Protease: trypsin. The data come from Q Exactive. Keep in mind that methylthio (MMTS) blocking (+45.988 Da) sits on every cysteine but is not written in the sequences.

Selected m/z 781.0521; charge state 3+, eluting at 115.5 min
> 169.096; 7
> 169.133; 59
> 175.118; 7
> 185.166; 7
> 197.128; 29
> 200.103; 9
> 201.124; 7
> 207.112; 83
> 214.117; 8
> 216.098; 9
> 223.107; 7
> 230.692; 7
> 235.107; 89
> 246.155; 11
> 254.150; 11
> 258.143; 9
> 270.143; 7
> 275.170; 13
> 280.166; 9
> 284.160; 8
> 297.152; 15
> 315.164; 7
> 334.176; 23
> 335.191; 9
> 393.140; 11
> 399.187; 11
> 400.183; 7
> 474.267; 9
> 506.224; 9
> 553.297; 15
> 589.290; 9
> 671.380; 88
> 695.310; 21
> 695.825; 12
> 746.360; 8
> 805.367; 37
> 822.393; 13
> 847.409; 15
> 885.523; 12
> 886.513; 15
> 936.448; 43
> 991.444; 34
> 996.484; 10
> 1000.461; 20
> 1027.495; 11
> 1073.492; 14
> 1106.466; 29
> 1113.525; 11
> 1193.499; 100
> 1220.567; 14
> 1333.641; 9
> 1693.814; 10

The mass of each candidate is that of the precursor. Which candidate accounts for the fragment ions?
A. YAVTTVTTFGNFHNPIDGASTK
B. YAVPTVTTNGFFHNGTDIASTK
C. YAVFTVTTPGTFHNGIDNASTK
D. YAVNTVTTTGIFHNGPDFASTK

D. How many b and y ions does each candidate match? 3 for A, 3 for B, 3 for C and 12 for D.

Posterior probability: 0.99
Peak labels: b2 = 235.107, a2 = 207.112, y9 = 936.448, y8-NH3 = 805.367, b3 = 334.176, internal VNT-H2O = 297.152, y16++ = 847.409, y5 = 553.297, y11 = 1220.567, y10 = 1073.492, y8 = 822.393, y16 = 1693.814, y3 = 335.191, y12 = 1333.641, y14++ = 746.360, internal VNT = 315.164